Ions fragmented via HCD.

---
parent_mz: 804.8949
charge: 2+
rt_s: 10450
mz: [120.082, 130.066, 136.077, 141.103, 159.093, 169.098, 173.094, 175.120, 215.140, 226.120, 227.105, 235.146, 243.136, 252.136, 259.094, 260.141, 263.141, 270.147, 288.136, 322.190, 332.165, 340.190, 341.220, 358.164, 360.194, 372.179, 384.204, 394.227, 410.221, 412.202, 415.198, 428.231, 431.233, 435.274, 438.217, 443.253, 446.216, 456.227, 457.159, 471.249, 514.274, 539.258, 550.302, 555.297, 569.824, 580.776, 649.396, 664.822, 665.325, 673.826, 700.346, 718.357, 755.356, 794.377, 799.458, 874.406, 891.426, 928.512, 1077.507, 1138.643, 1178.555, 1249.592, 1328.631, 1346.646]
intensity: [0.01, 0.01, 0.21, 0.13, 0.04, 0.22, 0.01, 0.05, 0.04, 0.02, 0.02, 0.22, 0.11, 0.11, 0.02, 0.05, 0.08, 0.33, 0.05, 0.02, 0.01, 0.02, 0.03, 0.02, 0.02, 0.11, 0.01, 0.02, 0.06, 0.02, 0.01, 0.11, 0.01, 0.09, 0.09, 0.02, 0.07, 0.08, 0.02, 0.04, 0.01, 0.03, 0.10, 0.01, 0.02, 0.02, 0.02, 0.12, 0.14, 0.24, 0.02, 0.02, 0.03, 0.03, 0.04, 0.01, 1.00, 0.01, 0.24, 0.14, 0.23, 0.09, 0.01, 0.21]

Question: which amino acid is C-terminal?
R = arginine.

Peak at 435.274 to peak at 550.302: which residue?
Delta = 115.028; match: aspartate (D) (residue mass 115.027).

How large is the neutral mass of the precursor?
Subtract 1.00728 from the m/z and multiply the result by 2: 1607.775 Da.

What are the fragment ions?
y1 +R at 175.12; y2 +F at 322.19; y3 +I at 435.27; y4 +D at 550.30; y5 +D at 665.33; y6 +E at 794.38; y7 +P at 891.43; y7++ at 446.22; y8 +W at 1077.51; y8++ at 539.26; y9 +T at 1178.56; y10 +A at 1249.59; y11 +P at 1346.65; y11++ at 673.83; y12++ +Y at 755.36; b2 +VY at 263.14; b3 +P at 360.19; b4 +A at 431.23; b6 +TW at 718.36; y7-NH3 at 874.41; y9-H2O++ at 580.78; y11-H2O at 1328.63; y11-H2O++ at 664.82; b5-H2O at 514.27; b6-H2O at 700.35; a2 at 235.15; internal-PA-CO at 141.10; internal-PA at 169.10; internal-AT at 173.09; internal-PE at 227.11; internal-PAT-H2O at 252.14; internal-TW-CO at 260.14; internal-PAT at 270.15; internal-TW at 288.14; internal-YPA at 332.17; internal-PATW at 456.23; internal-PEDD at 457.16; immonium F at 120.08; immonium Y at 136.08; immonium W at 159.09

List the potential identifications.
VYPATWPEDDIFR (secure, 99%)

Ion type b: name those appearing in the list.
b2, b3, b4 and b6.

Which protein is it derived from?
Lathosterol oxidase (SC5D, O75845), residues 17 to 29.

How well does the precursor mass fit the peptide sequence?
Theoretical m/z 804.8883; mass error +8.2 ppm.

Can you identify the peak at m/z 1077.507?
The signal at m/z 1077.507 is annotated y8: the last 8 residues (WPEDDIFR), charge 1+.